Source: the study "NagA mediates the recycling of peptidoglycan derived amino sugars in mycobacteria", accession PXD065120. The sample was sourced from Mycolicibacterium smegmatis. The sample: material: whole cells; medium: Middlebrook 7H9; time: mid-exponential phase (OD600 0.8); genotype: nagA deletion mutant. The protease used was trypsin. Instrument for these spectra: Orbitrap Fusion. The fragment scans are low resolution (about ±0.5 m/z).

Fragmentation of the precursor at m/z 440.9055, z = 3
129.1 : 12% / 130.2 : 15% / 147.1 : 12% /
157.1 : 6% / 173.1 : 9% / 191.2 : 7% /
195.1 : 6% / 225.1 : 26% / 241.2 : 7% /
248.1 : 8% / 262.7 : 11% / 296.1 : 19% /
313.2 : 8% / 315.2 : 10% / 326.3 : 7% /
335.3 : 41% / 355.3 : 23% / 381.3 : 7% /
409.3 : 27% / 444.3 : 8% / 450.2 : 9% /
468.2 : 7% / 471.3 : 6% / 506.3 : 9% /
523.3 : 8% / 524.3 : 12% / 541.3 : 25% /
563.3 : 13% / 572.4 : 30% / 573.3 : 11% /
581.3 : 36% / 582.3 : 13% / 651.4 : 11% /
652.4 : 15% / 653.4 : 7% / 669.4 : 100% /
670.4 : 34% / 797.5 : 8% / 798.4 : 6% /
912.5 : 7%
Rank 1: HSAIDGAPTRPAK - very strong, 99%
Modified residues: none
Formula: C56H93N19O18
Monoisotopic mass: 1319.6946 Da
Error: +0.1 ppm
Intensity explained: 78%
Protein: NAD(+) diphosphatase (MSMEG_1946, A0QTS4)
Protein positions: 138-150
Species: Mycolicibacterium smegmatis
Order taken from the database: H1-S2, P11-A12
Peak identities:
y1-H2O: 129.1
y1-NH3: 130.2
y1: 147.1
b2: 225.1
b5²⁺: 262.7
b3: 296.1
y3: 315.2
y6-H2O²⁺: 326.3
y6²⁺: 335.3
a4: 381.3
b4: 409.3
y4: 471.3
b5-H2O: 506.3
b5: 524.3
b6-H2O: 563.3
y5: 572.4
y5+i: 573.3
b6: 581.3
b6+i: 582.3
y6-H2O: 651.4
b7: 652.4
b7+i: 653.4
y6: 669.4
y6+i: 670.4
y8: 797.5
y9: 912.5